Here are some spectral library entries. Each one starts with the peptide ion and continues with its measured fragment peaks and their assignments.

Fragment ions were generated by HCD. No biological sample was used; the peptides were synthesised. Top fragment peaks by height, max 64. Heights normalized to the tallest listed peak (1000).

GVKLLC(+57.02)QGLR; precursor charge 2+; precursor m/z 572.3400
[110.071]=21
[120.081]=82
[129.102]=1000 [a2]
[130.087]=50
[133.042]=16 [immonium C(cam)]
[136.076]=62
[147.113]=65
[157.096]=31 [b2]
[158.092]=19 [y1-17]
[175.119]=91 [y1]
[183.148]=19
[197.164]=43
[207.112]=22
[211.144]=15
[216.133]=21
[224.175]=16
[228.171]=20 [internal-VK]
[233.164]=35
[234.144]=15
[240.134]=15
[242.186]=38 [internal-KL]
[251.103]=37
[255.145]=27
[260.197]=14
[267.181]=18 [b3-18]
[270.183]=22
[273.157]=15
[285.155]=25
[285.191]=22 [b3]
[313.151]=25
[339.201]=36
[345.223]=43 [y3]
[368.227]=38
[380.265]=55 [b4-18]
[386.240]=51
[398.275]=96 [b4]
[438.224]=40
[452.219]=75
[456.256]=16 [y4-17]
[468.244]=18
[473.285]=51 [y4]
[491.244]=19
[494.292]=86 [y8^2]
[511.360]=22 [b5]
[544.303]=49
[555.277]=21
[589.329]=17
[604.330]=15
[616.288]=34 [y5-17]
[633.313]=237 [y5]
[678.321]=30
[683.365]=18
[701.382]=128
[746.397]=355 [y6]
[756.472]=14
[814.466]=25
[828.442]=17
[859.480]=343 [y7]
[875.441]=15
[883.407]=20
[903.429]=41
[987.576]=93 [y8]
[988.525]=78
[1016.507]=26
Confidence: 0.90

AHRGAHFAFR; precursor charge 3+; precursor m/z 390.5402
[110.071]=241 [immonium H]
[120.081]=265 [immonium F]
[129.102]=173
[130.086]=38
[136.075]=99
[136.087]=45
[147.113]=60
[158.092]=41 [y1-17]
[164.082]=35
[175.119]=194 [y1]
[181.109]=40 [a2]
[191.118]=48 [internal-FA-28]
[192.076]=32
[200.139]=44
[209.104]=85 [b2]
[219.113]=41 [internal-FA]
[233.138]=53
[266.149]=115
[270.649]=40 [y4^2]
[280.145]=41
[292.661]=32
[293.154]=62
[301.129]=39
[301.667]=1000
[305.160]=75 [y2-17]
[306.686]=66
[307.152]=29 [b6-17^2]
[315.664]=448 [b6^2]
[322.187]=125 [y2]
[335.510]=43
[339.179]=128 [y5^2]
[356.195]=61
[361.185]=62
[366.861]=238 [y9^3]
[373.180]=30
[375.201]=141
[376.200]=52 [y3-17]
[378.862]=87
[384.536]=50 [precursor-18^3]
[384.866]=156 [precursor-17^3]
[393.224]=551 [y3]
[403.707]=33
[409.217]=31
[422.225]=39 [b4]
[424.716]=65 [b8^2]
[439.252]=81
[463.253]=43
[465.269]=130 [a5]
[465.759]=72
[472.257]=51
[472.747]=68 [y8-17^2]
[481.260]=124 [y8^2]
[493.263]=222 [b5]
[502.763]=42
[516.244]=33
[521.276]=32
[523.266]=31 [y4-17]
[524.780]=27
[533.786]=64
[540.293]=825 [y4]
[549.788]=123 [y9^2]
[602.328]=44 [a6]
[630.321]=185 [b6]
[677.352]=29 [y5]
Confidence: 0.99